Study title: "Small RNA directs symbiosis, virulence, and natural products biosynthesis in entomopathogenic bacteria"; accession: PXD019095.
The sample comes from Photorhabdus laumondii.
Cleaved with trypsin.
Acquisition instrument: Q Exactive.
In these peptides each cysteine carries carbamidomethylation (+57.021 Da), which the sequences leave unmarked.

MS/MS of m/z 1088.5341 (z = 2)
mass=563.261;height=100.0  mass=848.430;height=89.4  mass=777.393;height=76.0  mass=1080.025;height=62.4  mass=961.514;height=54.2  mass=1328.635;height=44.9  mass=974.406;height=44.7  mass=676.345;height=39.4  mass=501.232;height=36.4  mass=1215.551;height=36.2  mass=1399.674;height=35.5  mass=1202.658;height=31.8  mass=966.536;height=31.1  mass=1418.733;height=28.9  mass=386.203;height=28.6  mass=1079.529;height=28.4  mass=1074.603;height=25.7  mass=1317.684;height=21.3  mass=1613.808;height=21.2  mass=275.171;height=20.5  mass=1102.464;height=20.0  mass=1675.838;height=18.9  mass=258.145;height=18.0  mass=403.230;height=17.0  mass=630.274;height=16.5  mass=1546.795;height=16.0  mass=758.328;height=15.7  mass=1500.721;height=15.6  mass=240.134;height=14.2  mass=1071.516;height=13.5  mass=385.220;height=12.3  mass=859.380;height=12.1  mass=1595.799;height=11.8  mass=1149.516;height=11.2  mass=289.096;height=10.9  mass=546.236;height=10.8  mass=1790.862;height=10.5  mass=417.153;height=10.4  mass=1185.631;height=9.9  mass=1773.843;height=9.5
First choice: KEQDEQTDQLLATICQQK
Reliability: confident, 99%
PTMs: only the fixed ones
Calculated mass: 2175.0478 Da
Mass error: +2.7 ppm
Bonds covered: 15 of 17
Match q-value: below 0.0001
Protein's organism: Photorhabdus laumondii
Observed mass: 2175.054 Da
Peak labels:
* 240.134 = b2-H2O+
* 258.145 = b2+
* 275.171 = y2+
* 289.096 = internal-CQ
* 385.220 = y3-H2O+
* 386.203 = b3+
* 403.230 = y3+
* 417.153 = internal-CQQ
* 501.232 = b4+
* 546.236 = y4-NH3+
* 563.261 = y4+
* 630.274 = b5+
* 676.345 = y5+
* 758.328 = b6+
* 777.393 = y6+
* 848.430 = y7+
* 859.380 = b7+
* 961.514 = y8+
* 974.406 = b8+
* 1074.603 = y9+
* 1079.529 = parent-H2O++
* 1080.025 = parent-NH3++
* 1102.464 = b9+
* 1185.631 = y10-NH3+
* 1202.658 = y10+
* 1215.551 = b10+
* 1317.684 = y11+
* 1328.635 = b11+
* 1399.674 = b12+
* 1418.733 = y12+
* 1500.721 = b13+
* 1546.795 = y13+
* 1595.799 = b14-H2O+
* 1613.808 = b14+
* 1675.838 = y14+
* 1773.843 = b15+
* 1790.862 = y15+